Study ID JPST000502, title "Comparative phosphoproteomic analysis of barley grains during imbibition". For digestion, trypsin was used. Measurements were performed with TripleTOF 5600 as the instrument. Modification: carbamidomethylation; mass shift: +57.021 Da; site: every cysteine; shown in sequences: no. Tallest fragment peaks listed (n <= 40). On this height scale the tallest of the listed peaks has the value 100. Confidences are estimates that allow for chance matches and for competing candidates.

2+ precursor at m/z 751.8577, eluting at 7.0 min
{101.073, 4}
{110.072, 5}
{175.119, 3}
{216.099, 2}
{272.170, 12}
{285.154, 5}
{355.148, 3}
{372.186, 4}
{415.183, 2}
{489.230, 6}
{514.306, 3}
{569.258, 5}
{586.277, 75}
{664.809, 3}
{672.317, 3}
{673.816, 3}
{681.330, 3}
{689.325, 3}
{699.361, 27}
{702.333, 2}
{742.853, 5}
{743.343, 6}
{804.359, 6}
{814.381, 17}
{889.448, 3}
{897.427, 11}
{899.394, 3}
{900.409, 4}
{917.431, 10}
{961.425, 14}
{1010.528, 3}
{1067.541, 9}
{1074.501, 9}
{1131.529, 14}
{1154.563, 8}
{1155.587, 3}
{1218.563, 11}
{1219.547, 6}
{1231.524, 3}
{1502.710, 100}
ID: VGQSGLM[+15.9949]DLPGCPR - near certain, 99%
Mods: oxidation on M7; Precursor mass error: -0.6 ppm; Matched intensity: 89%; Bonds covered: 12 of 13; Precursor neutral mass: 1501.701 Da; Order taken from the database: G11-C12
Labelled peaks:
175.119 y_1
272.170 y_2
489.230 y_4
586.277 y_5
699.361 y_6
814.381 y_7
961.425 y_8
1074.501 y_9
1131.529 y_10
1218.563 y_11
673.816 y_12²⁺
702.333 y_13²⁺
285.154 b_3
372.186 b_4
689.325 b_7
804.359 b_8
917.431 b_9
1231.524 b_12
415.183 y_3-NH3
569.258 y_5-NH3
897.427 y_8-CH4SO
1154.563 y_11-CH4SO
664.809 y_12-H2O²⁺
900.409 b_9-NH3
889.448 a_9
742.853 precursor-H2O²⁺
743.343 precursor-NH3²⁺
1502.710 precursor
216.099 internal-QS